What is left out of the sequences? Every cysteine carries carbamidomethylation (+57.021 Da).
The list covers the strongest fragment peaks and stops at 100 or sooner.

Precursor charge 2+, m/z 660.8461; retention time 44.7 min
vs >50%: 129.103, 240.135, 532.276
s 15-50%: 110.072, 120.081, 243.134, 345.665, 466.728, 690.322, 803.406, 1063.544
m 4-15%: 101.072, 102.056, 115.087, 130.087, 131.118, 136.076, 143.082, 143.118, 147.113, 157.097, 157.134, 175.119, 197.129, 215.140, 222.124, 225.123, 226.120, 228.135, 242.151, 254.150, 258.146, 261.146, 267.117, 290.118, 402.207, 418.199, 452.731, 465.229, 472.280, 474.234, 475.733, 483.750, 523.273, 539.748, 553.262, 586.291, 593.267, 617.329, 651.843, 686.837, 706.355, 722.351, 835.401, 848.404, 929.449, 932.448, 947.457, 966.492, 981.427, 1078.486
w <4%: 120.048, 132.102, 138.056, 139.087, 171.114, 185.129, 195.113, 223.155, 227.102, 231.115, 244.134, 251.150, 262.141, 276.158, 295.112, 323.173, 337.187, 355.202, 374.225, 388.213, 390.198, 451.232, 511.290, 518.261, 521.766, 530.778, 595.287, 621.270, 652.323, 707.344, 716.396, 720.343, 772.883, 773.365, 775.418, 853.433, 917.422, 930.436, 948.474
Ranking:
1. EKPPQTEHIEL | secure, 99%
Elemental formula: C58H93N15O20 | Calculated monoisotopic mass: 1319.6721 Da | Bond coverage: 6 of 10 | Protein match: Liver carboxylesterase 1 (CES1, P23141) | Organism: Homo sapiens | Observed mass: 1319.678 Da | Residues the ladder does not order: E1-K2, P4-E7
Interpreted peaks: 132.102 y1; 261.146 y2; 374.225 y3; 511.290 y4; 966.492 y8; 483.750 y8^2+; 1063.544 y9; 532.276 y9^2+; 258.146 b2; 355.202 b3; 947.457 b8; 474.234 b8^2+; 530.778 b9^2+; 243.134 y2-H2O; 948.474 y8-H2O; 523.273 y9-H2O^2+; 240.135 b2-H2O; 337.187 b3-H2O; 929.449 b8-H2O; 930.436 b8-NH3; 465.229 b8-H2O^2+; 521.766 b9-H2O^2+; 586.291 b10-H2O^2+; 102.056 a1; 651.843 p-H2O^2+; 323.173 PPQ internal; 553.262 PPQTE internal; 593.267 PQTEH internal; 690.322 PPQTEH internal; 706.355 PQTEHI internal; 101.072 imm(Q); 110.072 imm(H)

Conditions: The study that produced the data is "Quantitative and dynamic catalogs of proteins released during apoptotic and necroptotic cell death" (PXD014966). Sample source (organism): Homo sapiens. Recorded for this sample: treatment: vehicle (DMSO); time: 7 h; method: label-free. The sample was digested using trypsin. Fragmentation method: HCD.